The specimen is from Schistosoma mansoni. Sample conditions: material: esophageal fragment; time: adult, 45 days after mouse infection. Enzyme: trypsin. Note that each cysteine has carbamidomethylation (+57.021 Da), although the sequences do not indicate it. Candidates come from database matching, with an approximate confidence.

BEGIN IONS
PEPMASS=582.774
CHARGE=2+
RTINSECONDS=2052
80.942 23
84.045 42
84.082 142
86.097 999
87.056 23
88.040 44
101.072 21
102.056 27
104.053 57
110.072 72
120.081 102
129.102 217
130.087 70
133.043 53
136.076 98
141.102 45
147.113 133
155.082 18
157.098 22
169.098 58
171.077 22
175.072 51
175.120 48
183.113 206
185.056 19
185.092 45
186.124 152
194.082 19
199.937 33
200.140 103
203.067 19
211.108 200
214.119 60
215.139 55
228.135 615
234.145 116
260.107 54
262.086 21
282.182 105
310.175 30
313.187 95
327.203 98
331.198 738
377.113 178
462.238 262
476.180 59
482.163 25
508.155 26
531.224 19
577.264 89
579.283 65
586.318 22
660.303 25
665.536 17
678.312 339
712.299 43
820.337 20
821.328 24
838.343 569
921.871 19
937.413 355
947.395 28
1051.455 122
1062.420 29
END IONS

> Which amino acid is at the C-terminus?
K (lysine).

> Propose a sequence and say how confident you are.
LNVCTDMPSK
How sure: 0.99

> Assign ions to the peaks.
84.08 [imm. K-NH3] | 86.10 [imm. L/I] | 87.06 [imm. N] | 88.04 [imm. D] | 104.05 [imm. M] | 129.10 [y1-H2O] | 130.09 [y1-NH3] | 133.04 [imm. C(cam)] | 147.11 [y1] | 157.10 [int. PS-CO] | 185.09 [int. PS] | 186.12 [int. NV-CO] | 200.14 [a2] | 211.11 [b2-NH3] | 214.12 [int. NV] | 228.14 [b2] | 234.15 [y2] | 260.11 [int. VC] | 262.09 [int. CT] | 310.18 [b3-NH3] | 313.19 [y3-H2O] | 327.20 [b3] | 331.20 [y3] | 377.11 [int. CTD] | 462.24 [y4] | 476.18 [int. VCTD] | 508.16 [int. CTDM] | 577.26 [y5] | 660.30 [y6-H2O] | 678.31 [y6] | 820.34 [y7-H2O] | 838.34 [y7] | 937.41 [y8] | 1051.46 [y9]